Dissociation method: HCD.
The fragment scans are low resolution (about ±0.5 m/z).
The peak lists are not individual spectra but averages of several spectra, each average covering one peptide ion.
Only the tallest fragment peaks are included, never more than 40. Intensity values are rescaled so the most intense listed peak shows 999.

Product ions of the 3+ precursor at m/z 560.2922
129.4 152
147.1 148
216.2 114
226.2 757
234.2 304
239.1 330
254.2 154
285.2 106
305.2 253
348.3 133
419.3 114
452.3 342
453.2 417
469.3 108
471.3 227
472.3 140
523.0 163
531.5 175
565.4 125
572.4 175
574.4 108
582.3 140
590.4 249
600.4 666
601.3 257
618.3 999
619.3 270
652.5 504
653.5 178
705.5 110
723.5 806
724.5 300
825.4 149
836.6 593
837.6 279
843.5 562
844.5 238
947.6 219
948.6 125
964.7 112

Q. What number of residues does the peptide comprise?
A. Residues: 15.

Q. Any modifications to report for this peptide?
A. No, nothing to report.

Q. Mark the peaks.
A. [(147.1, "y1 +K"), (234.2, "y2 +S"), (305.2, "y3 +A"), (452.3, "y4 +F"), (565.4, "y5 +L"), (652.5, "y6 +S"), (836.6, "y8 +LA"), (964.7, "y9 +Q"), (531.5, "y10^2 +P"), (239.1, "b2 +HT"), (471.3, "b4 +MT"), (618.3, "b5 +F"), (843.5, "b7 +PQ"), (216.2, "y2-18"), (947.6, "y9-17"), (453.2, "b4-18"), (600.4, "b5-18"), (825.4, "b7-18"), (590.4, "a5"), (723.5, "y7 or b13^2"), (601.3, "b5-18+i"), (619.3, "b5+i"), (653.5, "y6+i"), (837.6, "y8+i"), (844.5, "b7+i"), (948.6, "y9-17+i")]

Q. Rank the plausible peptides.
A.
- HTMTFPQLASLFASK, probability 99%

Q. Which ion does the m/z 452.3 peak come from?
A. At m/z 452.3: y4, corresponding to the last 4 residues (FASK), charge 1+.

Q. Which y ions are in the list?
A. y1, y2, y3, y4, y5, y6, y8, y9 and y10.